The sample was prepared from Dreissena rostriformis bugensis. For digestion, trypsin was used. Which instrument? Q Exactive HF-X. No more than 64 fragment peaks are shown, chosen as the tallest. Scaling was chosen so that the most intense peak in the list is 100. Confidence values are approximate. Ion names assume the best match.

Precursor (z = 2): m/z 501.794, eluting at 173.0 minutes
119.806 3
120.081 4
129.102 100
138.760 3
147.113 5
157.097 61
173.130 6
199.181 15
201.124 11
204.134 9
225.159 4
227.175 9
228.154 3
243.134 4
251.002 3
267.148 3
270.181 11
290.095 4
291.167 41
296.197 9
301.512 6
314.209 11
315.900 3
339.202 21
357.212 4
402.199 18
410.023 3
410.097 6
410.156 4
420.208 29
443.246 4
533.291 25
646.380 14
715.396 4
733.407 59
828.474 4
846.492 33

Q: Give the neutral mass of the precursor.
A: 1001.573 Da, calculated as (m/z − 1.00728) × 2.

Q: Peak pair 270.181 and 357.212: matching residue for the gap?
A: The spacing comes out at 87.031. That corresponds to serine (S), residue mass 87.032.

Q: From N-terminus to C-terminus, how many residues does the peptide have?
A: Peptide length = 9 residues.

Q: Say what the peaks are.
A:
  129.102 a(1)
  147.113 y(1)
  157.097 b(1)
  173.130 int. LS-CO
  199.181 int. LI-CO
  201.124 int. LS
  204.134 y(2)
  227.175 int. LI
  243.134 int. IE
  267.148 y(5) 2+
  270.181 b(2)
  291.167 y(3)
  296.197 int. LSL-H2O
  314.209 int. LSL
  339.202 b(3)-H2O
  357.212 b(3)
  402.199 y(4)-H2O
  420.208 y(4)
  443.246 int. SLIE
  533.291 y(5)
  646.380 y(6)
  715.396 y(7)-H2O
  733.407 y(7)
  828.474 y(8)-H2O
  846.492 y(8)

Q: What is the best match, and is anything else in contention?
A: (carb)-ILSLIESGK
Confidence: high

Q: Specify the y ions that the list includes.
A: y1, y2, y3, y4, y5, y6, y7 and y8.

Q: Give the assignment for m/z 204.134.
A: The ion y(2) accounts for m/z 204.134: the last 2 residues (GK), charge 1+.

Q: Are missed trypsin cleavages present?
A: Missed cleavages: none.

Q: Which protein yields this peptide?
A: Aldehyde dehydrogenase (DPMN_143499, A0A9D4GH85, Dreissena polymorpha), residues 349 to 357; it is shared, with other genes numbering 1.